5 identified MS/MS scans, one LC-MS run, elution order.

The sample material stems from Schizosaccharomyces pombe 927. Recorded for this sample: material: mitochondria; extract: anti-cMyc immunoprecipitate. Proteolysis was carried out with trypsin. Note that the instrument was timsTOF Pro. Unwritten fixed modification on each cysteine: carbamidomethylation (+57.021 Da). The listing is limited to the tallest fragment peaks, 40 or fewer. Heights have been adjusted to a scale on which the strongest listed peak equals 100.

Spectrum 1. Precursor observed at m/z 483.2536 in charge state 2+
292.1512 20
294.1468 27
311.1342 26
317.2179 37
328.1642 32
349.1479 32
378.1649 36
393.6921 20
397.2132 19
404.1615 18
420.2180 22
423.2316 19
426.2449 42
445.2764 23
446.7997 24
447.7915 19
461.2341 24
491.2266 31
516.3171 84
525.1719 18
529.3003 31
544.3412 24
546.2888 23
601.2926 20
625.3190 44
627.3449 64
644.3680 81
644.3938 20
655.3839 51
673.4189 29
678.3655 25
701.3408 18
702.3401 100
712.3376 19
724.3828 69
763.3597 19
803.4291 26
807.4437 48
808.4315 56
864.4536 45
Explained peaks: y3 +IGK (317.2179) | y4 +Q (445.2764) | y5 +A (516.3171) | y6 +Q (644.3680) | y7 +Y (807.4437) | y8 +G (864.4536) | y6-NH3 (627.3449) | a3 (294.1468) | internal-GYQ (349.1479) | internal-YQAQ (491.2266)
Possible sequences: {"TGYQAQIGK": "99%"}
Precursor error: -5.3 ppm
From protein: Probable eukaryotic translation initiation factor 2 subunit beta (tif212, P56329)
Position in protein: 308-316
Organism: Schizosaccharomyces pombe

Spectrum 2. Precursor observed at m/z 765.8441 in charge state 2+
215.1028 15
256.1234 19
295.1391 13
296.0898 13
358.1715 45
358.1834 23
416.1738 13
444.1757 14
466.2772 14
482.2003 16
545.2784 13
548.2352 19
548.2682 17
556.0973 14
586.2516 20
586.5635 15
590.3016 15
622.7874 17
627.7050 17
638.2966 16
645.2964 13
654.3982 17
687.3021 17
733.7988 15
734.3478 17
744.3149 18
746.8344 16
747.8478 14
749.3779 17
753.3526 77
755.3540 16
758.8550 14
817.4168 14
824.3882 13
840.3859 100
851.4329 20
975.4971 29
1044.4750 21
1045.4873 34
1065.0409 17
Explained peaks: y6 (753.3526) | y7 +S (840.3859) | y9 +GF (1044.4750) | y11²⁺ +AE (622.7874) | b4 (358.1715)
Possible sequences: {"TGQAEGFSYTEANR": "90%"}
Precursor error: -0.7 ppm
From protein: Cytochrome c (cyc1, P00046)
Position in protein: 45-58
Organism: Schizosaccharomyces pombe

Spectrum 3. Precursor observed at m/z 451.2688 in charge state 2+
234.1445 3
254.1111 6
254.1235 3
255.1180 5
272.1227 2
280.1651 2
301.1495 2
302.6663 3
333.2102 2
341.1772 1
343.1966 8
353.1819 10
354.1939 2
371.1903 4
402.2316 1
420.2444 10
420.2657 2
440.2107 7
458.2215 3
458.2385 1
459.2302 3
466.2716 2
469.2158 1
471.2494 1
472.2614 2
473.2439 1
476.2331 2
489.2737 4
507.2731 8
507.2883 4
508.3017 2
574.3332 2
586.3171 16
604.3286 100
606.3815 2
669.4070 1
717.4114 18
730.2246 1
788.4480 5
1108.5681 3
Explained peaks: y2 +SK (234.1445) | y3 +V (333.2102) | y4 +S (420.2444) | y5 +S (507.2731) | y6 +P (604.3286) | y6²⁺ (302.6663) | y7 +I (717.4114) | y8 +A (788.4480) | y4-H2O (402.2316) | y6-H2O (586.3171) | internal-PSS-H2O (254.1111) | internal-PSS (272.1227) | internal-PSSV (371.1903) | internal-PSSVS (458.2215)
Possible sequences: {"LAIPSSVSK": "99%"}
Precursor error: -5.5 ppm
From protein: Uncharacterized J domain-containing protein C63.03 (SPCC63.03, Q9Y7T0)
Position in protein: 555-563
Organism: Schizosaccharomyces pombe

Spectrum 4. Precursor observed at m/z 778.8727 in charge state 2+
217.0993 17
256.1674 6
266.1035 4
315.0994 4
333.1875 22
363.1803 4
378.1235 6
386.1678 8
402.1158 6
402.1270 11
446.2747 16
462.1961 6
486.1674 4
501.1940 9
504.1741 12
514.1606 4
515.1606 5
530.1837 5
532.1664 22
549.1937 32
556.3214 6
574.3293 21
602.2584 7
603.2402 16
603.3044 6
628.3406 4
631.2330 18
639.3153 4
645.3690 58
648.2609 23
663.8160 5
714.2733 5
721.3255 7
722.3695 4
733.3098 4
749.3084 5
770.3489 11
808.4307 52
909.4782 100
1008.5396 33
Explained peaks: y3 +ASR (333.1875) | y4 +L (446.2747) | y5 +Q (574.3293) | y6 +A (645.3690) | y7 +Y (808.4307) | y8 +T (909.4782) | y9 +V (1008.5396) | b5 (549.1937) | b6 +V (648.2609) | b7 +T (749.3084) | y5-H2O (556.3214) | y6-NH3 (628.3406) | b5-NH3 (532.1664) | b6-NH3 (631.2330) | precursor-NH3²⁺ (770.3489) | internal-DGNV (386.1678) | internal-DDGN (402.1270)
Possible sequences: {"FDDGNVTYAQLASR": "99%"}
Precursor error: +2.7 ppm
From protein: Phosphatidylinositol 4-kinase stt4 (stt4, Q9USR3)
Position in protein: 390-403
Organism: Schizosaccharomyces pombe

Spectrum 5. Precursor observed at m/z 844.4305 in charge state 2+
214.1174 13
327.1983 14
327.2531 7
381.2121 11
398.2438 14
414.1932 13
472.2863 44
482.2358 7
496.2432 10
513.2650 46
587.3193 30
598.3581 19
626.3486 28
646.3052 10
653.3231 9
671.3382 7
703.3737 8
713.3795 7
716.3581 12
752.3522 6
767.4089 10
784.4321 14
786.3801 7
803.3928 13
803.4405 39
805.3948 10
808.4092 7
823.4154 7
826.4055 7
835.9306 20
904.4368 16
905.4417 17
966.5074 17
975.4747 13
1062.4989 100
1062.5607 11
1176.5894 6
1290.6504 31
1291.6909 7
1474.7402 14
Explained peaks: y4 (472.2863) | y5 +D (587.3193) | y6 +E (716.3581) | y7 +S (803.3928) | y8 +T (904.4368) | y9 +A (975.4747) | y10 +S (1062.4989) | y14 (1474.7402) | b2 +VN (214.1174) | b3 +I (327.1983) | b4 +A (398.2438) | b5 +D (513.2650) | b6 +I (626.3486) | b7 +S (713.3795) | b8 +A (784.4321) | y15-NH3²⁺ (786.3801) | b4-NH3 (381.2121) | b5-NH3 (496.2432) | a6 (598.3581) | precursor-NH3²⁺ (835.9306) | y8 isotope (905.4417)
Possible sequences: {"VNIADISATSEDPLSR": "99%"}
Precursor error: +2.4 ppm
From protein: tRNA threonylcarbamoyladenosine dehydratase (tcd1, O13861)
Position in protein: 243-258
Organism: Schizosaccharomyces pombe